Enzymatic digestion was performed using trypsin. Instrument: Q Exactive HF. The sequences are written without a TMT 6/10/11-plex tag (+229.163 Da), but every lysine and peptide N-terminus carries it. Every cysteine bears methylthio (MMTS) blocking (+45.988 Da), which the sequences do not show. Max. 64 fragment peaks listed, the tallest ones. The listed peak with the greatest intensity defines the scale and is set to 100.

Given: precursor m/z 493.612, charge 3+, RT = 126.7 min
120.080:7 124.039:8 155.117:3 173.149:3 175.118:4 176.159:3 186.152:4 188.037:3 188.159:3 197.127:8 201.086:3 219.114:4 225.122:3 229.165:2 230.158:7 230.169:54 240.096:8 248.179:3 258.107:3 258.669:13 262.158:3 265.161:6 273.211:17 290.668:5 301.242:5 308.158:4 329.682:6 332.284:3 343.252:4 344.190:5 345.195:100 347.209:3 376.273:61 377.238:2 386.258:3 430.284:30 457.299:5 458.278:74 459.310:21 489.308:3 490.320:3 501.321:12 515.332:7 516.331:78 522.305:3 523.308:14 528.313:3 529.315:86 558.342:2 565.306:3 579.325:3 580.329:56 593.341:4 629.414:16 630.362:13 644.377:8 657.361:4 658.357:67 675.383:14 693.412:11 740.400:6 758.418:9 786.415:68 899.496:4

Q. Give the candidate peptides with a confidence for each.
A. DIAEQLGM(ox)K 0.99

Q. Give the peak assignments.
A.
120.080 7 ?
124.039 8 ?
155.117 3 ?
173.149 3 ?
175.118 4 ?
176.159 3 ?
186.152 4 ?
188.037 3 ?
188.159 3 ?
197.127 8 ?
201.086 3 internal AE
219.114 4 ?
225.122 3 ?
229.165 2 ?
230.158 7 y2-CH4SO²⁺
230.169 54 intact tag
240.096 8 internal EQ-H2O
248.179 3 ?
258.107 3 internal EQ
258.669 13 y3-CH4SO²⁺
262.158 3 y2²⁺
265.161 6 ?
273.211 17 ?
290.668 5 y3²⁺
301.242 5 ?
308.158 4 ?
329.682 6 ?
332.284 3 ?
343.252 4 ?
344.190 5 ?
345.195 100 b1
347.209 3 y4²⁺
376.273 61 y1
377.238 2 ?
386.258 3 ?
430.284 30 a2
457.299 5 ?
458.278 74 b2
459.310 21 y2-CH4SO
489.308 3 ?
490.320 3 ?
501.321 12 a3
515.332 7 ?
516.331 78 y3-CH4SO
522.305 3 ?
523.308 14 y2
528.313 3 ?
529.315 86 b3
558.342 2 ?
565.306 3 ?
579.325 3 ?
580.329 56 y3
593.341 4 ?
629.414 16 y4-CH4SO
630.362 13 a4
644.377 8 ?
657.361 4 ?
658.357 67 b4
675.383 14 ?
693.412 11 y4
740.400 6 ?
758.418 9 a5
786.415 68 b5
899.496 4 b6

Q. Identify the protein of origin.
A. NADH dehydrogenase [ubiquinone] 1 alpha subcomplex subunit 10, mitochondrial (Ndufa10, Q561S0, Rattus norvegicus), residues 76 to 84; number of other genes with the same peptide: 1.

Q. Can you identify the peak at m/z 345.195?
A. At m/z 345.195 the ion is b1, which denotes the first residue (D), charge 1+.